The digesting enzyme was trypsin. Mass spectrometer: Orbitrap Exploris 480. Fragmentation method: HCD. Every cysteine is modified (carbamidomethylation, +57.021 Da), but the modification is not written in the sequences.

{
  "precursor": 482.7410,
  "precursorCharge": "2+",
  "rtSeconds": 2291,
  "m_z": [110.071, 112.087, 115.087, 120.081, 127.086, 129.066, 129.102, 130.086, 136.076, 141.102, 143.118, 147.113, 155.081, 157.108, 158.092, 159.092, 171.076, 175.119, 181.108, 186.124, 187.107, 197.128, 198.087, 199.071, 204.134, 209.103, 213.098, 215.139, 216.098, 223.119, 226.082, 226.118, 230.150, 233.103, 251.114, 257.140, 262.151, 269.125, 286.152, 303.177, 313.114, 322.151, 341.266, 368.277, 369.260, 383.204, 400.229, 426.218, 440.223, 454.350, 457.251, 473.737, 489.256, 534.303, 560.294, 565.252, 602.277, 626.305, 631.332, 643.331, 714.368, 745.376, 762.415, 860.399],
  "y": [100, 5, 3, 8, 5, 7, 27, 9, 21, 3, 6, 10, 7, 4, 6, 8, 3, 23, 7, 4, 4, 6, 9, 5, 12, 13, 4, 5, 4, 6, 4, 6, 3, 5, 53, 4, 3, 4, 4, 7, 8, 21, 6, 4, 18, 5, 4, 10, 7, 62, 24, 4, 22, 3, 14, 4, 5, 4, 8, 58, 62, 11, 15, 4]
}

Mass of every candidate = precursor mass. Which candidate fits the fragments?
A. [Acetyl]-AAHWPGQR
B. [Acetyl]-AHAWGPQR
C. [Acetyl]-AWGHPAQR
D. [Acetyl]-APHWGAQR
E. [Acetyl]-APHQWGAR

Answer B: [Acetyl]-AHAWGPQR. Per candidate, the matched b and y ions number 6 for A, 10 for B, 3 for C, 3 for D and 4 for E.

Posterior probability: 99%
Interpreted peaks: y1+ 175.119, y2+ 303.177, y3+ 400.229, y4+ 457.251, y5+ 643.331, y6+ 714.368, y7++ 426.218, b2+ 251.114, b3+ 322.151, b5+ 565.252, y1-H2O+ 157.108, y1-NH3+ 158.092, y2-NH3+ 286.152, y3-NH3+ 383.204, y4-NH3+ 440.223, y5-NH3+ 626.305, b2-H2O+ 233.103, a2+ 223.119, prec-H2O++ 473.737, int GP-CO 127.086, int GP 155.081, int HA-CO 181.108, int HA 209.103, int PQ 226.118, immonium H 110.071, immonium R-NH3 112.087, immonium W 159.092